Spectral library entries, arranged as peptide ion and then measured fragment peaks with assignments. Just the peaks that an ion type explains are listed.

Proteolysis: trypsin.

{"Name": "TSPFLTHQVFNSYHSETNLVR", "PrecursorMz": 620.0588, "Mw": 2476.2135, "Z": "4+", "ions": [[110.07,18,"imm. H"],[161.09,9,"a2"],[189.09,6,"b2"],[215.14,6,"int(LT)"],[217.13,13,"int(PF-28)"],[239.11,19,"int(TH)"],[245.13,7,"int(PF)"],[257.16,5,"y2-17"],[478.25,9,"y8(2+)"],[512.22,6,"int(FNSY)"],[602.36,9,"y5"],[660.34,11,"y11(2+)"],[724.38,7,"int(PFLTHQ)"],[731.38,22,"y6"],[818.44,51,"y7"],[937.46,9,"y8-18"],[955.48,11,"y8"],[1093.50,8,"b19-18(2+)"],[1102.50,4,"b19(2+)"],[1118.55,9,"y9"],[1145.09,22,"y19(2+)"],[1205.59,5,"y10"],[1565.78,7,"y13"],[1693.85,14,"y14"],[2289.18,100,"y19"]]}
Estimated confidence: very high

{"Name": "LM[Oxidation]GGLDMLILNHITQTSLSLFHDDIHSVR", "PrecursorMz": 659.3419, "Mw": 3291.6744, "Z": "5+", "ions": [[110.07,36,"imm. H"],[120.08,33,"imm. F"],[201.13,18,"int(SL)"],[252.11,30,"int(NH)"],[285.14,26,"int(FH)"],[361.22,48,"y3"],[365.19,27,"int(LNH)"],[478.28,27,"int(ILNH)"],[489.74,45,"y8(2+)"],[498.26,39,"y4"],[539.28,27,"b6-64"],[563.29,22,"y9(2+)"],[585.27,21,"b6-18"],[603.28,54,"b6"],[611.37,49,"y5"],[719.90,24,"y12(2+)"],[726.39,72,"y6"],[734.32,62,"b7"],[841.41,100,"y7"],[847.42,39,"b8"],[928.49,42,"y16(2+)"],[978.46,67,"y8"],[992.55,33,"y26(3+)"],[1125.53,45,"y9"],[1220.61,21,"y10-18"],[1325.65,39,"y11"],[2333.19,18,"y20"],[2446.27,33,"y21"]]}
Estimated confidence: high